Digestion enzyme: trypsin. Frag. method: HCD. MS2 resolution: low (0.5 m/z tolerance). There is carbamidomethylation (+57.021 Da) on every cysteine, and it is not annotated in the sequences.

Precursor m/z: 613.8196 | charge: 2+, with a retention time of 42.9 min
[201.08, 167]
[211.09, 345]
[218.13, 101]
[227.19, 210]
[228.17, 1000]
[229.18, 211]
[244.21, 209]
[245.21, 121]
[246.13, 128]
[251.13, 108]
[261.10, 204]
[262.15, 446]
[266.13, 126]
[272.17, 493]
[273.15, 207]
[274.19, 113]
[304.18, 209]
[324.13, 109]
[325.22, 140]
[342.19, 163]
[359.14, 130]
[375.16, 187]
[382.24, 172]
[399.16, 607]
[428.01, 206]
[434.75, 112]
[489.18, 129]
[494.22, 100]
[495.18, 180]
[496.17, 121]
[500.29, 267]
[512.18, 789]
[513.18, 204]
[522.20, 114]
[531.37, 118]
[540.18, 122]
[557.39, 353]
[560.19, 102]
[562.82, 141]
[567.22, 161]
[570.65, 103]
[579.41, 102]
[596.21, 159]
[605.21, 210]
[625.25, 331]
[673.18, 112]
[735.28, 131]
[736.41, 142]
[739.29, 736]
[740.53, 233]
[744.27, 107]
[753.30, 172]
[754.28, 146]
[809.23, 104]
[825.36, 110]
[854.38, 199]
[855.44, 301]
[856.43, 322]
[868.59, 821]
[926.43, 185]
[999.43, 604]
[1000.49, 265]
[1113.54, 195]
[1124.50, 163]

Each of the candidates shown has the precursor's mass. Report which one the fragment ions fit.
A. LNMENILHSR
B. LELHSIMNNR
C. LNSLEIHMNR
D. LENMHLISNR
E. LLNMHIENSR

Option A, LNMENILHSR.

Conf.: 99%
Annotated peaks:
| m/z | ion |
|---|---|
| 211.09 | b2-NH3 |
| 228.17 | b2 |
| 262.15 | y2 |
| 342.19 | b3-NH3 |
| 359.14 | b3 |
| 399.16 | y3 |
| 434.75 | y7++ |
| 494.22 | y4-H2O |
| 495.18 | y4-NH3 |
| 500.29 | y8++ |
| 512.18 | y4 |
| 513.18 | y4 iso1 |
| 557.39 | y9++ |
| 625.25 | y5 |
| 739.29 | y6 |
| 868.59 | y7 |
| 999.43 | y8 |
| 1000.49 | y8 iso1 |
| 1113.54 | y9 |